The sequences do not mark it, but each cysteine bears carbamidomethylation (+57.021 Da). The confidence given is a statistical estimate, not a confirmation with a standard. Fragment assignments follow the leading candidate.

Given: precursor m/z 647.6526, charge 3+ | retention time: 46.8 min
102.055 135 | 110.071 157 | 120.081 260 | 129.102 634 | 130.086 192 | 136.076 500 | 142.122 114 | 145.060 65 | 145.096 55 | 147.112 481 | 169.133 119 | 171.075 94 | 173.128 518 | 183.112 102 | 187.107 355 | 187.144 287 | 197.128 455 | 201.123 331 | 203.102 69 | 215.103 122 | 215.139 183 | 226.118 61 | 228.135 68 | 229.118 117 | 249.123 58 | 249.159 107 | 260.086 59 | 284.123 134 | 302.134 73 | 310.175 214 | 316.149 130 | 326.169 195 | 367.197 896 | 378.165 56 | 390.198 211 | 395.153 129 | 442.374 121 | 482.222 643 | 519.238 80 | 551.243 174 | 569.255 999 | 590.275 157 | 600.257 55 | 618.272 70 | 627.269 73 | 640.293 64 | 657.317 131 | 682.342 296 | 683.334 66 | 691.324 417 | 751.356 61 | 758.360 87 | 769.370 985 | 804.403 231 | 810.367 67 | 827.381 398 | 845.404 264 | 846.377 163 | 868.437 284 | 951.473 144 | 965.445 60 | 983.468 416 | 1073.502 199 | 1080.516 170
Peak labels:
- 129.102: y1-H2O
- 130.086: y1-NH3
- 136.076: imm(Y)
- 147.112: y1
- 173.128: int(SI-CO)
- 183.112: int(SI-H2O)
- 187.107: int(VS)
- 201.123: int(SI)
- 215.103: int(DV)
- 228.135: b2
- 229.118: int(ID)
- 260.086: int(SDG)
- 284.123: int(DVS-H2O)
- 302.134: int(DVS)
- 310.175: y2
- 316.149: int(SID)
- 367.197: y3
- 482.222: y4
- 551.243: y5-H2O
- 569.255: y5
- 640.293: b6-NH3
- 657.317: b6
- 682.342: y6
- 751.356: y7-H2O
- 758.360: b7
- 769.370: y7
- 827.381: b8-H2O
- 845.404: b8
- 868.437: y8
- 965.445: y9-H2O
- 983.468: y9
- 1073.502: b10
Putative peptide: INKDDATSIDVSLSDGYK
Match confidence: firm
Modified residues: none | Formula: C82H133N21O33 | Calculated mass: 1939.9375 Da | Error: -0.8 ppm | Cleavages seen: 13 of 17 | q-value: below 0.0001 | Measured neutral mass: 1939.936 Da
Probable co-eluting peptide: LTEFLTAENEK [z=2] - b2 215.139, y3 390.198, y4 519.238, y5 590.275, y6 691.324, y7 804.403, y8 951.473, y9 1080.516

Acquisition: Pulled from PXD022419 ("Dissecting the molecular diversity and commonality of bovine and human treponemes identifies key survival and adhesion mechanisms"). Sample details: material: cell pellet. The peptides result from digestion with trypsin. The mass spectrometer was Q Exactive.